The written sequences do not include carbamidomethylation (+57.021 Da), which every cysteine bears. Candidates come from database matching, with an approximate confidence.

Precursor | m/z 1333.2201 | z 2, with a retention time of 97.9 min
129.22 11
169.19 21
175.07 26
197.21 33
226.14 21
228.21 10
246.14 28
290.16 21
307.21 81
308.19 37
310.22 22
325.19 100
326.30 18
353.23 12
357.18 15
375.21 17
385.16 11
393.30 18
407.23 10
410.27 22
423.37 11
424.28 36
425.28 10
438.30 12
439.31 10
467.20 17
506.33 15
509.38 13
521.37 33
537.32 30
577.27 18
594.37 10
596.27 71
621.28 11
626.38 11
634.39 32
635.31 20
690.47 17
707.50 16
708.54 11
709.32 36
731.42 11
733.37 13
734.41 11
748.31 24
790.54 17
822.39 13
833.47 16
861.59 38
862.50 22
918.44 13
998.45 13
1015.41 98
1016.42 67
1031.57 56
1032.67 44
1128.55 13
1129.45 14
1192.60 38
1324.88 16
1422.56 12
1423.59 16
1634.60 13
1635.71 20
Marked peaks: y(1) at 175.07 | y(2) at 246.14 | y(3) at 375.21 | y(6) at 733.37 | y(8) at 918.44 | y(9) at 1015.41 | y(10) at 1128.55 | y(12) at 1422.56 | b(2) at 226.14 | b(3) at 325.19 | b(5) at 521.37 | b(6) at 634.39 | b(7) at 748.31 | b(8) at 861.59 | b(10) at 1031.57 | y(2)-18 at 228.21 | y(3)-18 at 357.18 | y(9)-17 at 998.45 | b(3)-18 at 307.21 | b(7)-17 at 731.42 | a(8) at 833.47 | b(8) iso1 at 862.50 | y(9) iso1 at 1016.42 | b(10) iso1 at 1032.67
Peptide: KPVPVLNIGLPDFFIPQGTQEEAR
Match probability: 0.99
Competing matches: nothing close
Precursor error: -0.7 ppm
Intensity explained: 51%
Observed mass: 2664.426 Da
Stretches of unproven order: K1-P2, P4-V5, G9-L10, P11-D12, Q17-G18, T19-E21

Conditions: The origin of the sample is Salmonella phage SPN3US. The study asks whether mass spectrometry can characterise the proteome of the giant Salmonella phage SPN3US during liquid infection of Salmonella Typhimurium. Cultures were infected with phage or mock-infected with buffer and sampled at several time points after infection. Whole-cell proteins were separated by SDS-PAGE and each lane was cut into slices for LC-MS/MS. Recorded for this sample: material: cells; medium: M9CA medium with glucose. Proteins were digested with trypsin. These spectra were measured on Orbitrap Fusion Lumos. Fragment tolerance: 0.5 m/z.